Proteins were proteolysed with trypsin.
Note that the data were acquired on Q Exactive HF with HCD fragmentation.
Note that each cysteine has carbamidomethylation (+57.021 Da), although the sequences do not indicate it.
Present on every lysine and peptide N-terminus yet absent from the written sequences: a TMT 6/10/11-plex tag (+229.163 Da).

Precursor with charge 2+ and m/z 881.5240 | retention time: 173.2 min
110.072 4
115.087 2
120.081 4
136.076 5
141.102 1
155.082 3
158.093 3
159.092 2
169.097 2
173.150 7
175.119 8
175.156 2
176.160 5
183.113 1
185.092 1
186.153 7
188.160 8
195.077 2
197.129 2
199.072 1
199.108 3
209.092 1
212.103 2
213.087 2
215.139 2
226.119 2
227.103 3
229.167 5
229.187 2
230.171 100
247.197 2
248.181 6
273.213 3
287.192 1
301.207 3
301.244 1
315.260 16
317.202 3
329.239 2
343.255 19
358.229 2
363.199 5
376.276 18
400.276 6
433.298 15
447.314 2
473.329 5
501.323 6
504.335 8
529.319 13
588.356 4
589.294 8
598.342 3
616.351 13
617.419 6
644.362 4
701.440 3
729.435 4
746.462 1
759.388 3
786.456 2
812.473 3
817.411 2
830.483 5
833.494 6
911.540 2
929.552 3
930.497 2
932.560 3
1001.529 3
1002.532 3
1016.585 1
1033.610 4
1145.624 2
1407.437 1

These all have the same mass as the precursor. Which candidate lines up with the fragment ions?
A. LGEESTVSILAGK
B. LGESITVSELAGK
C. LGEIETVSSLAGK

It is B, LGESITVSELAGK.

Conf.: 99%
Identified fragments:
230.171  cleaved tag
343.255  b1
376.276  y1
315.260  a1
433.298  y2
529.319  b3
616.351  b4
504.335  y3
400.276  b2
833.494  y6
501.323  a3
617.419  y4
830.483  b6
729.435  b5
1033.610  y8
588.356  a4
701.440  a5
932.560  y7
598.342  b4-H2O
812.473  b6-H2O
929.552  b7
911.540  b7-H2O
1145.624  b9
746.462  y5
1016.585  b8
Probable co-eluting peptide: LWDDGIIEPESTR (2+, m/z 880.46): y1 175.119, y3 363.199, y5 589.294, b3 644.362, b4 759.388, y9 1001.529